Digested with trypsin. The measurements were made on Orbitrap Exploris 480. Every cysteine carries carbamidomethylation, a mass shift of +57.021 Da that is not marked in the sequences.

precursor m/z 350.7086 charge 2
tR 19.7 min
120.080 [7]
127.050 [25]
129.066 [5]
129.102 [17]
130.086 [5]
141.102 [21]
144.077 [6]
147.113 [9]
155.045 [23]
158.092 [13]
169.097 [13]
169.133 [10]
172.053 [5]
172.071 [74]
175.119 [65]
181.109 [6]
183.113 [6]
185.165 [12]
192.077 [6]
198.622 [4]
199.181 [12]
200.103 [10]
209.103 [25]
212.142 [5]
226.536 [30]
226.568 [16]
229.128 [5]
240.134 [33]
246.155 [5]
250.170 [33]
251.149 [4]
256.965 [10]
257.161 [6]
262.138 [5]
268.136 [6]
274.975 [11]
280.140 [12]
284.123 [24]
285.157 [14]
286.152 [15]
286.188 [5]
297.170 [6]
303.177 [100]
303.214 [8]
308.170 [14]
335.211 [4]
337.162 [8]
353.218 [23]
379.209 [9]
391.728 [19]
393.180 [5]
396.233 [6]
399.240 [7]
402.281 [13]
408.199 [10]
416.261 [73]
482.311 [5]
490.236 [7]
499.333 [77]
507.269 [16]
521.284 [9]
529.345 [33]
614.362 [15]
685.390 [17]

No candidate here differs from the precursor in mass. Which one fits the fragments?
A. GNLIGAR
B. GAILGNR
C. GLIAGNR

Select A (GNLIGAR). Matched fragment ions of the b and y series: 7 for A, 2 for B and 1 for C.

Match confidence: 98%
Interpreted peaks:
175.119: y1 +R
246.155: y2 +A
303.177: y3 +G
416.261: y4 +I
529.345: y5 +L
172.071: b2 +GN
285.157: b3 +L
158.092: y1-NH3
229.128: y2-NH3
286.152: y3-NH3
155.045: b2-NH3
144.077: a2
257.161: a3